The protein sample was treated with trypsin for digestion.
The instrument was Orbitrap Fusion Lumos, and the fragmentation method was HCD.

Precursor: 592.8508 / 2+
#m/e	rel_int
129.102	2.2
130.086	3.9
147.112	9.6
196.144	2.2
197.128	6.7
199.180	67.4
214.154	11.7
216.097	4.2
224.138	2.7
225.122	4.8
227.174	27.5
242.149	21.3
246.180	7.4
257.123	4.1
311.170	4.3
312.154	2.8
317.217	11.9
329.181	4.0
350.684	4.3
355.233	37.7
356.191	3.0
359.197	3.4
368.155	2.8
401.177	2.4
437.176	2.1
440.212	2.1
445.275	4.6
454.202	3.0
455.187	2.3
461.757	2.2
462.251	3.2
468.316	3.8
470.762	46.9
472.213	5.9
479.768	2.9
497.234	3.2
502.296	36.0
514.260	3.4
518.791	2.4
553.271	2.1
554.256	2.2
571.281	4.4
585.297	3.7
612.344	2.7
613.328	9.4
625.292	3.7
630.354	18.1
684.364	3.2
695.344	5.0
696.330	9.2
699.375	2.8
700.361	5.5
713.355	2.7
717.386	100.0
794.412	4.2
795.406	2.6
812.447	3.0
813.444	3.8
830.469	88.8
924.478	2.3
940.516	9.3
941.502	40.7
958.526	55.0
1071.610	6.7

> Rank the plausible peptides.
LLQLSQGQAVK (0.99)

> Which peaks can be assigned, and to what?
y1-H2O at 129.102; y1-NH3 at 130.086; y1 at 147.112; a2 at 199.180; internal LQ-CO at 214.154; internal SQ at 216.097; b2 at 227.174; internal LQ at 242.149; y2 at 246.180; internal GQA at 257.123; internal QLS-H2O at 311.170; y3 at 317.217; internal QLS at 329.181; y7-NH3++ at 350.684; b3 at 355.233; internal GQAV at 356.191; y7++ at 359.197; internal SQGQ at 401.177; y4 at 445.275; b4 at 468.316; y9-H2O++ at 470.762; y9++ at 479.768; y5 at 502.296; y6-NH3 at 613.328; y6 at 630.354; y7-H2O at 699.375; y7-NH3 at 700.361; y7 at 717.386; y8-NH3 at 813.444; y8 at 830.469; y9-H2O at 940.516; y9-NH3 at 941.502; y9 at 958.526; y10 at 1071.610

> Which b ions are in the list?
b2, b3 and b4.

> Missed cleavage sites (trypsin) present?
Count: 0.